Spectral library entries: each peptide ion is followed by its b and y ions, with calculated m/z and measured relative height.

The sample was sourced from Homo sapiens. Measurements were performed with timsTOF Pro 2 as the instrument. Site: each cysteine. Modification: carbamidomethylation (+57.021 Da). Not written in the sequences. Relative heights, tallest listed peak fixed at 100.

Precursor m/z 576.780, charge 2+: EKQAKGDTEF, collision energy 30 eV
* 386.203 (rel. 64) (b3)
* 396.177 (rel. 83) (y3)
* 585.336 (rel. 75) (b5)
* 696.320 (rel. 100) (y6)
* 757.384 (rel. 57) (b7)
* 767.357 (rel. 27) (y7)
* 858.432 (rel. 76) (b8)
* 895.416 (rel. 80) (y8)
* 987.474 (rel. 76) (b9)

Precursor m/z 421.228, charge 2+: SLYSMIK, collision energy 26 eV
* 201.123 (rel. 2) (b2)
* 260.197 (rel. 9) (y2)
* 364.187 (rel. 6) (b3)
* 391.237 (rel. 5) (y3)
* 478.269 (rel. 28) (y4)
* 582.259 (rel. 7) (b5)
* 641.333 (rel. 100) (y5)
* 754.417 (rel. 17) (y6)

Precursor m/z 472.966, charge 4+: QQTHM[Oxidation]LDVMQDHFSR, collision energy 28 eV
* 262.151 (rel. 24) (y2)
* 273.643 (rel. 48) (y4++)
* 331.156 (rel. 24) (y5++)
* 395.186 (rel. 41) (y6++)
* 409.219 (rel. 16) (y3)
* 460.706 (rel. 28) (y7++)
* 495.231 (rel. 27) (b4)
* 510.240 (rel. 26) (y8++)
* 546.278 (rel. 100) (y4)
* 567.753 (rel. 41) (y9++)
* 624.296 (rel. 16) (y10++)
* 661.305 (rel. 42) (y5)
* 697.813 (rel. 20) (y11++)
* 755.350 (rel. 9) (b6)
* 766.343 (rel. 14) (y12++)
* 789.364 (rel. 4) (y6)
* 870.377 (rel. 16) (b7)
* 920.404 (rel. 44) (y7)
* 1019.473 (rel. 18) (y8)
* 1134.500 (rel. 33) (y9)

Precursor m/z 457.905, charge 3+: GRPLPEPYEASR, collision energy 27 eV
* 214.130 (rel. 15) (b2)
* 261.163 (rel. 22) (b5++)
* 311.183 (rel. 14) (b3)
* 325.685 (rel. 24) (b6++)
* 333.188 (rel. 50) (y3)
* 361.677 (rel. 20) (y6++)
* 374.211 (rel. 13) (b7++)
* 424.267 (rel. 62) (b4)
* 462.231 (rel. 54) (y4)
* 520.264 (rel. 3) (b9++)
* 521.319 (rel. 8) (b5)
* 625.294 (rel. 32) (y5)
* 650.362 (rel. 100) (b6)
* 722.347 (rel. 65) (y6)
* 747.415 (rel. 7) (b7)
* 851.389 (rel. 12) (y7)
* 910.478 (rel. 16) (b8)

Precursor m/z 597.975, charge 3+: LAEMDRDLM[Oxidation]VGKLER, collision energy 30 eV
* 301.685 (rel. 100) (y5++)
* 304.162 (rel. 14) (y2)
* 351.219 (rel. 41) (y6++)
* 417.246 (rel. 55) (y3)
* 424.737 (rel. 54) (y7++)
* 545.341 (rel. 14) (y4)
* 546.247 (rel. 43) (b9++)
* 560.238 (rel. 27) (b5)
* 602.362 (rel. 23) (y5)
* 616.843 (rel. 39) (y10++)
* 674.356 (rel. 36) (y11++)
* 688.339 (rel. 70) (b12++)
* 701.430 (rel. 42) (y6)
* 716.340 (rel. 21) (b6)
* 739.876 (rel. 57) (y12++)
* 804.398 (rel. 70) (y13++)
* 809.402 (rel. 63) (b14++)
* 831.367 (rel. 27) (b7)
* 839.916 (rel. 55) (y14++)
* 848.466 (rel. 7) (y7)
* 944.451 (rel. 29) (b8)
* 961.550 (rel. 22) (y8)
* 1091.486 (rel. 30) (b9)
* 1190.554 (rel. 26) (b10)

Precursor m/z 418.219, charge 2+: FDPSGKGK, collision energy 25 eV
* 263.103 (rel. 64) (b2)
* 389.251 (rel. 79) (y4)
* 476.283 (rel. 58) (y5)
* 573.336 (rel. 100) (y6)
* 688.362 (rel. 35) (y7)
* 689.325 (rel. 41) (b7)

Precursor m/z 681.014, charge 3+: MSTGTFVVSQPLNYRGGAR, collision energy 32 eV
* 566.305 (rel. 41) (y10++)
* 609.821 (rel. 43) (y11++)
* 659.355 (rel. 97) (y12++)
* 708.889 (rel. 100) (y13++)
* 782.423 (rel. 45) (y14++)
* 823.402 (rel. 71) (b8)
* 832.947 (rel. 45) (y15++)
* 861.458 (rel. 48) (y16++)
* 906.490 (rel. 13) (y8)
* 911.982 (rel. 39) (y17++)
* 955.498 (rel. 39) (y18++)

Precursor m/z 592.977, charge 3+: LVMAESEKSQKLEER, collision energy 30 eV
* 213.160 (rel. 20) (b2)
* 304.162 (rel. 5) (y2)
* 344.200 (rel. 10) (b3)
* 433.204 (rel. 13) (y3)
* 488.244 (rel. 5) (b9++)
* 509.288 (rel. 11) (y8++)
* 544.280 (rel. 6) (b5)
* 546.288 (rel. 7) (y4)
* 617.325 (rel. 19) (y10++)
* 631.312 (rel. 5) (b6)
* 672.863 (rel. 6) (b12++)
* 674.383 (rel. 5) (y5)
* 681.847 (rel. 25) (y11++)
* 717.365 (rel. 14) (y12++)
* 737.385 (rel. 6) (b13++)
* 782.885 (rel. 100) (y13++)
* 802.442 (rel. 4) (y6)
* 832.420 (rel. 15) (y14++)
* 888.450 (rel. 1) (b8)
* 889.474 (rel. 10) (y7)
* 1017.569 (rel. 14) (y8)
* 1233.643 (rel. 2) (y10)

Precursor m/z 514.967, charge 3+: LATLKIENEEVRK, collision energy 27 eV
* 286.176 (rel. 23) (b3)
* 330.687 (rel. 19) (y5++)
* 402.282 (rel. 31) (y3)
* 508.772 (rel. 18) (y8++)
* 527.355 (rel. 19) (b5)
* 531.325 (rel. 25) (y4)
* 572.820 (rel. 65) (y9++)
* 620.843 (rel. 25) (b11++)
* 629.362 (rel. 43) (y10++)
* 660.367 (rel. 33) (y5)
* 679.886 (rel. 100) (y11++)
* 715.404 (rel. 58) (y12++)
* 769.482 (rel. 17) (b7)
* 774.410 (rel. 11) (y6)
* 903.453 (rel. 34) (y7)
* 1012.567 (rel. 4) (b9)
* 1016.537 (rel. 21) (y8)
* 1144.632 (rel. 4) (y9)